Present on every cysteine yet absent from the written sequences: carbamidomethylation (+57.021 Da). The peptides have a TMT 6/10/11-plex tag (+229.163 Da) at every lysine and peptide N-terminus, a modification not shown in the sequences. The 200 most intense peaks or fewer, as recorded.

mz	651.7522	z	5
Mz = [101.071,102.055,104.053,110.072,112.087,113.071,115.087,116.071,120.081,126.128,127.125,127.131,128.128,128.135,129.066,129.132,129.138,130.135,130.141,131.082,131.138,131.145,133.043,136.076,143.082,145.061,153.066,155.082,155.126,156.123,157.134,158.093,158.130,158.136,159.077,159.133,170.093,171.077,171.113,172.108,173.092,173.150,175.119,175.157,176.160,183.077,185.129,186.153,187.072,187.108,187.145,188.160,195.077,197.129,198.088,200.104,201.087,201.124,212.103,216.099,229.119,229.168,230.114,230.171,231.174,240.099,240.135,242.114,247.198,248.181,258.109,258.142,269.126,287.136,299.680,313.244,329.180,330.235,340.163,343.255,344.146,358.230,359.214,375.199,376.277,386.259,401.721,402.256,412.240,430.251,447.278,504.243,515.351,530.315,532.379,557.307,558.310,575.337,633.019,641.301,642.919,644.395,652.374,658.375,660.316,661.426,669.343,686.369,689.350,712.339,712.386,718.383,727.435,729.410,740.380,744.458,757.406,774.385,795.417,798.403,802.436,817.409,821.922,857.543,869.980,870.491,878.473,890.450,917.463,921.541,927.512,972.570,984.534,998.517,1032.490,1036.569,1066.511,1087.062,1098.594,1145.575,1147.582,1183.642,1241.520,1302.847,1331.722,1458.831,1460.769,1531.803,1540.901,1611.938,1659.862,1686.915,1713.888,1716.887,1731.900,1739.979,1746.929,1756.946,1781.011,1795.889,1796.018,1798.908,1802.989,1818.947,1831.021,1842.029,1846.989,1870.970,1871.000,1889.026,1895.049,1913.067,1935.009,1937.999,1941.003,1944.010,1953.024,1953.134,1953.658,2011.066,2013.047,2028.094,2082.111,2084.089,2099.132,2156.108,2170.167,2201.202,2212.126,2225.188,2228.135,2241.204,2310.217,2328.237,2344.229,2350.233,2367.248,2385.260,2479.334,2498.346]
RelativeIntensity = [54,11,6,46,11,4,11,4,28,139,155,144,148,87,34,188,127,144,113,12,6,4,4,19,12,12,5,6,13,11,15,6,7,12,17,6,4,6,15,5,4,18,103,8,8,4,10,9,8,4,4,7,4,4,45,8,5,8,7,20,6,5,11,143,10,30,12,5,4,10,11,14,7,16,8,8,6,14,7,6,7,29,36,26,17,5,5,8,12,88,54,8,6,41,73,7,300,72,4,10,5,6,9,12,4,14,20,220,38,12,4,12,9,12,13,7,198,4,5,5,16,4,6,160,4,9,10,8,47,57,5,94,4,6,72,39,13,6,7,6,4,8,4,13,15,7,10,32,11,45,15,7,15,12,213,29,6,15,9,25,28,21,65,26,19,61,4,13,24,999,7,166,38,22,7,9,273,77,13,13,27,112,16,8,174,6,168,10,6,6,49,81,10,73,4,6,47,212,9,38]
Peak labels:
immonium Q: 101.071
immonium E: 102.055
immonium H: 110.072
immonium R-NH3: 112.087
internal AA-CO: 115.087
reporter ion: 126.128
reporter ion: 127.125
reporter ion: 127.131
reporter ion: 128.128
reporter ion: 128.135
reporter ion: 129.132
reporter ion: 129.138
reporter ion: 130.135
reporter ion: 130.141
internal SA-CO: 131.082
reporter ion: 131.138
reporter ion: 131.145
internal AA: 143.082
internal GS: 145.061
internal AT-H2O: 155.082
internal AL-CO: 157.134
y1-NH3: 158.093
internal SA: 159.077
internal LG: 171.113
internal AQ-CO: 172.108
internal AT: 173.092
y1: 175.119
internal EA-H2O: 183.077
internal AL: 185.129
internal AD: 187.072
internal GSA-H2O: 198.088
internal AQ: 200.104
internal EA: 201.087
internal SAA-H2O: 212.103
internal GSA: 216.099
internal SAA: 230.114
intact tag: 230.171
intact tag M+1: 231.174
internal AAD: 258.109
y2-NH3: 287.136
b1: 359.214
y3: 375.199
a2: 402.256
b2-H2O: 412.240
b2: 430.251
y4: 504.243
a3: 530.315
b3: 558.310
y5: 641.301
a4: 658.375
b4-NH3: 669.343
b4: 686.369
y6: 712.339
a5: 729.410
b5-NH3: 740.380
b5: 757.406
b6: 870.491
b7: 927.512
b23+++: 984.534
y8: 1183.642
b24-H2O++: 1531.803
y9: 1540.901
y10: 1611.938
y12: 1842.029
y13-H2O: 1895.049
y13: 1913.067
y14-NH3: 2011.066
y14: 2028.094
y15-NH3: 2082.111
y15: 2099.132
y16: 2170.167
y17: 2241.204
y18-H2O: 2310.217
y18: 2328.237
y19-H2O: 2367.248
y19: 2385.260
y20: 2498.346
Peptide: EAQQALGSAAADATEAKNKAHEAER (confident)
PTMs: only the fixed ones; Elemental formula: C128[13C]12H231N38[15N]3O47; Calculated mass: 3253.7260 Da; Share of listed intensity explained: 55%; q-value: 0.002; From protein: Laminin subunit gamma-1 (LAMC1, P11047); Precursor neutral mass: 3253.725 Da

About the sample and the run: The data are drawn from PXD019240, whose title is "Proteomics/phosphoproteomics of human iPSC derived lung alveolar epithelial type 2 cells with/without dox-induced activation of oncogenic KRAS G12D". Taxonomy: Homo sapiens. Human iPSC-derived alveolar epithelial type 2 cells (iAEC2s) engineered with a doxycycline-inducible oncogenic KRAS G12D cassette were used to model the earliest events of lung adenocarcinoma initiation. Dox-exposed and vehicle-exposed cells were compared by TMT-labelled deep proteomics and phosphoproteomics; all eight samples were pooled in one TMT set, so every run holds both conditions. Sample details: strain: iPSC line with NKX2-1 GFP and SFTPC tdTomato reporters; material: iPSC-derived alveolar epithelial type 2 cells; genotype: doxycycline-inducible KRAS G12D in AAVS1; extract: whole proteome; tmt mix: doxycycline vs vehicle. The protease used was trypsin. Instrument: Q Exactive HF-X. Fragment m/z values are singly charged equivalents where a charge could be assigned, and as recorded otherwise.